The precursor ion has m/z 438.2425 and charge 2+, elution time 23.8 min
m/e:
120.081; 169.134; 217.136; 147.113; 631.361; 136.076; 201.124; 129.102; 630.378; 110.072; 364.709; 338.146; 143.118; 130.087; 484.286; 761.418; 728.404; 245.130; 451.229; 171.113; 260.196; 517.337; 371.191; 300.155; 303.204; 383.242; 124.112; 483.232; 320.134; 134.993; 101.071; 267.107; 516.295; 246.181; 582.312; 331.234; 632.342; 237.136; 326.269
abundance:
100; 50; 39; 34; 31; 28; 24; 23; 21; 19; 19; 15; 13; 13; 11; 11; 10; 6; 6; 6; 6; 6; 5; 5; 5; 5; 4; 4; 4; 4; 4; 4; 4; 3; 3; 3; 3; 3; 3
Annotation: Imm-H 110.072; Imm-F 120.081; y1-H2O 129.102; y1-NH3 130.087; y1 147.113; a2 217.136; internal HV 237.136; b2 245.130; y2 246.181; y6²⁺ 364.709; y3 383.242; internal PFTH 483.232; y4 484.286; y5 631.361; y6 728.404
Assignment: FPFTHVK
Match confidence: high, 99%
Not ruled out: none close
Modifications: none
Theoretical neutral mass: 874.4701 Da
Precursor mass error: +0.4 ppm
Share of listed intensity explained: 58%
Bond coverage: 6 of 6
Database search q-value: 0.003
From protein: Crk-like protein (CRKL, P46109)
Neutral mass: 874.470 Da
Specificity: one end was not made by the enzyme

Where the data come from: The biological material was derived from Homo sapiens. Peptides were generated by digestion with trypsin. The mass spectrometer used was Orbitrap Fusion Lumos, with HCD as the fragmentation method.